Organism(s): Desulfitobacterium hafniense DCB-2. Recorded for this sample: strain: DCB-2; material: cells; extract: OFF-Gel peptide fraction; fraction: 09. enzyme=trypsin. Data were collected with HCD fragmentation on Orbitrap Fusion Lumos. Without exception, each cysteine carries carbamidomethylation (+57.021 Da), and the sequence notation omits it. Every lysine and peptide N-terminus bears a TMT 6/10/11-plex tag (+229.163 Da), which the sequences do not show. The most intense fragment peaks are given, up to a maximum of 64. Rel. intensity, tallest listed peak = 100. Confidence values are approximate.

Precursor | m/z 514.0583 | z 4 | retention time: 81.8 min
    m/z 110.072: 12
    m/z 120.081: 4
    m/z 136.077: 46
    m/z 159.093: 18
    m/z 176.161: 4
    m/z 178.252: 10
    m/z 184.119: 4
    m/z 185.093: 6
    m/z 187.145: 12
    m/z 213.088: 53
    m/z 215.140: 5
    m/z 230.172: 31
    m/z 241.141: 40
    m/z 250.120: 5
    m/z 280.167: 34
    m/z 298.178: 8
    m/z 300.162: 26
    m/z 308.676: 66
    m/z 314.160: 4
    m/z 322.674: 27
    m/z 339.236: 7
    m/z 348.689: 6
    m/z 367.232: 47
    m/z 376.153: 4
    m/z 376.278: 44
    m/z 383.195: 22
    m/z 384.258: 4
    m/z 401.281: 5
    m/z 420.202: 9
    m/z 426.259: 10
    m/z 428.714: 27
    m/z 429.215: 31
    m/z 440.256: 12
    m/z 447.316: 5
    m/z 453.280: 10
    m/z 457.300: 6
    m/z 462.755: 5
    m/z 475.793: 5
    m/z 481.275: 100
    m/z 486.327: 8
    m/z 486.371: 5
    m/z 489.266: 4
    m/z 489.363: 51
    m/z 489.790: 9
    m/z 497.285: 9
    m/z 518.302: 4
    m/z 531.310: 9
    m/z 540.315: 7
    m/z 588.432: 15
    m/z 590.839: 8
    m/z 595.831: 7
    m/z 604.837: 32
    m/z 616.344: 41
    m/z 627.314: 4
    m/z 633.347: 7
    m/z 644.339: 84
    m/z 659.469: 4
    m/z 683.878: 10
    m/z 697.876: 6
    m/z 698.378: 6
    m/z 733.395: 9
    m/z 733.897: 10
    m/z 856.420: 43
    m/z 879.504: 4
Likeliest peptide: LRENHVTEWAVLK - 99%
Theoretical neutral mass: 2052.1886 Da
Precursor mass error: +7.5 ppm
Matched intensity: 33%
Bond coverage: 8 of 12
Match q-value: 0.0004
Taxon: Desulfitobacterium hafniense
Precursor neutral mass: 2052.204 Da
Matched peaks: Imm-H = 110.072; Imm-W = 159.093; intact tag = 230.172; y1 = 376.278; b5 2+ = 440.256; b6-NH3 2+ = 481.275; b10 3+ = 489.266; y2 = 489.363; b6 2+ = 489.790; b7-H2O 2+ = 531.310; b7 2+ = 540.315; y3 = 588.432; b8-H2O 2+ = 595.831; b8 2+ = 604.837; y4 = 659.469; b9 2+ = 697.876; b9 2+ M+1 = 698.378; b10 2+ = 733.395; b10 2+ M+1 = 733.897; b5 = 879.504